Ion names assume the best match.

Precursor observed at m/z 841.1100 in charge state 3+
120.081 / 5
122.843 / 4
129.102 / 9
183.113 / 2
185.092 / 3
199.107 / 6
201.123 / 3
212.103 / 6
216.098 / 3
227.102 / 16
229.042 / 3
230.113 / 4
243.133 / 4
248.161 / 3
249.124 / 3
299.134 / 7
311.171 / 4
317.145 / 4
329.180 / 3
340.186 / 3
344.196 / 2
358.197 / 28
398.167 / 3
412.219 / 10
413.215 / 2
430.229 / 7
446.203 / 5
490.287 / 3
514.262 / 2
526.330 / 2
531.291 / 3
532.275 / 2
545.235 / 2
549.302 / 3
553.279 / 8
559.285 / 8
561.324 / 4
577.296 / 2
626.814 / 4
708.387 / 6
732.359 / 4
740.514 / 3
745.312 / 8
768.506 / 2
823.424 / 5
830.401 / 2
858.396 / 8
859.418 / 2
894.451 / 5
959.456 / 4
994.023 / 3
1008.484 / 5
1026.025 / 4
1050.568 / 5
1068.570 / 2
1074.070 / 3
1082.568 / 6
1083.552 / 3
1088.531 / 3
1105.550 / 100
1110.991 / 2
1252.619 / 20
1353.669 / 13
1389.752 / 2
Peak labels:
358.197: y3
1083.552: y20++
526.330: b5
1026.025: b19++
1082.568: b20++
243.133: y2-H2O
340.186: y3-H2O
120.081: Imm-F
Possible sequences:
1. KNLGIGKVSSFEEKM(ox)ISDAIPEL, probability 0.60
Precursor neutral mass: 2520.308 Da

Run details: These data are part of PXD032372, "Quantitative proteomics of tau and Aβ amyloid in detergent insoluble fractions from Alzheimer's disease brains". Derived from Homo sapiens. Experimental condition: material: frontal cortex; clinical group: Alzheimer's disease. Proteins were proteolysed with Lys-N. Instrument: Orbitrap Eclipse; fragmentation: HCD.